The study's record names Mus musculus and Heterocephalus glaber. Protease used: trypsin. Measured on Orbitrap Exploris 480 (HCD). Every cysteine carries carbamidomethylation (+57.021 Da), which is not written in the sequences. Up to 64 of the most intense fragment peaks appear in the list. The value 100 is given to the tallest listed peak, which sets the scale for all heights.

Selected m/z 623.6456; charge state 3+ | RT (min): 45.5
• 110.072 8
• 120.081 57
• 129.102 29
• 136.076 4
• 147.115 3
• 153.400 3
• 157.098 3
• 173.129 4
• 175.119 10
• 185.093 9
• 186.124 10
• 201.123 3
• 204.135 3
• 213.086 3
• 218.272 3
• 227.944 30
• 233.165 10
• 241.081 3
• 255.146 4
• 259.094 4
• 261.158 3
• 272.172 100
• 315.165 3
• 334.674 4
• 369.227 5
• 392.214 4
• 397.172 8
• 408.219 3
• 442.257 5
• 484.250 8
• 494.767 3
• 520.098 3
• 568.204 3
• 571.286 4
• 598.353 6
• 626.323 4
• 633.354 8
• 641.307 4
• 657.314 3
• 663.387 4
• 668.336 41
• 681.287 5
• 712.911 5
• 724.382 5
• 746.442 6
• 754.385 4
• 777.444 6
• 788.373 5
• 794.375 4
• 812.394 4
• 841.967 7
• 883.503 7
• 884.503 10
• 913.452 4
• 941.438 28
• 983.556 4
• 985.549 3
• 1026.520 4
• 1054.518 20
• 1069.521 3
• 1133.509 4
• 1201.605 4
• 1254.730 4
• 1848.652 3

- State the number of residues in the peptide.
  Length: 16 residues.

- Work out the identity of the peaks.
  110.072 (H immonium) | 120.081 (F immonium) | 157.098 (internal PS-CO) | 175.119 (y1) | 185.093 (internal PS) | 213.086 (internal PD) | 233.165 (a2) | 255.146 (y2-NH3) | 261.158 (b2) | 272.172 (y2) | 334.674 (y6(2+)) | 397.172 (internal PSPD) | 484.250 (y4) | 571.286 (y5) | 626.323 (b5) | 641.307 (b11-NH3(2+)) | 668.336 (y6) | 794.375 (b7-H2O) | 812.394 (b7) | 941.438 (b8) | 1026.520 (a9) | 1054.518 (b9) | 1201.605 (b10)

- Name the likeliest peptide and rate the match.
  FLLDHQ(+0.98)GELFPSPDPR
ID confidence: 0.85
Lower-ranked matches: anything else, probability 0.15

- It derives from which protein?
  Rho GTPase-activating protein 1 (GW7_01178, G5ATC2, Heterocephalus glaber), residues 468 to 483; the same sequence is also encoded elsewhere (other genes: 1).